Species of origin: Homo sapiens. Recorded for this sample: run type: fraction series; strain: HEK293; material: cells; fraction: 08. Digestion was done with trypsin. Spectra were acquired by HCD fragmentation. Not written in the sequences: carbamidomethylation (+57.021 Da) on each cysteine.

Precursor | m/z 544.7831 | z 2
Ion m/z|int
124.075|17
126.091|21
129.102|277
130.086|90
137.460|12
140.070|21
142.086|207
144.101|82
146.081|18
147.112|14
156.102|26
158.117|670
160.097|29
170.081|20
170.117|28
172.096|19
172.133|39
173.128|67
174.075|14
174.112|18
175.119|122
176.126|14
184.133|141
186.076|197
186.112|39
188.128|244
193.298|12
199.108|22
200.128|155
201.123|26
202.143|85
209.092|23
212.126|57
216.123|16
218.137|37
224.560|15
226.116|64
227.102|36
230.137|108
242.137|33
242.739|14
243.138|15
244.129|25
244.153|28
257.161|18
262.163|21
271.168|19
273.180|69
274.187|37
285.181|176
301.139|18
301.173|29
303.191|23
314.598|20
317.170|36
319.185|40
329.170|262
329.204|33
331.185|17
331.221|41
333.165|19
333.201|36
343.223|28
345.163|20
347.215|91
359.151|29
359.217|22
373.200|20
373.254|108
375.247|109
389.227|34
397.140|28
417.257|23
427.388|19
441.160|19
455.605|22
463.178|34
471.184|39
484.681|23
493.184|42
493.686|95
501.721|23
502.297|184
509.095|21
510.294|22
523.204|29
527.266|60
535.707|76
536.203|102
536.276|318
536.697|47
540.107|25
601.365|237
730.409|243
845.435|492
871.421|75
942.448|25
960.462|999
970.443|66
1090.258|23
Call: KDDEVQ[+0.9840]VVR (confidence 99%)
Calculated mass: 1087.5510 Da; Precursor mass error: +0.6 ppm; Bond coverage: 8 of 8; Neutral mass: 1087.552 Da
Annotated peaks:
| m/z | ion |
|---|---|
| 175.119 | y1 |
| 226.116 | b2-H2O |
| 227.102 | b2-NH3 |
| 243.138 | y4-NH3++ |
| 244.129 | b2 |
| 257.161 | y2-NH3 |
| 274.187 | y2 |
| 359.151 | b3 |
| 373.254 | y3 |
| 502.297 | y4 |
| 601.365 | y5 |
| 730.409 | y6 |
| 845.435 | y7 |
| 942.448 | y8-H2O |
| 960.462 | y8 |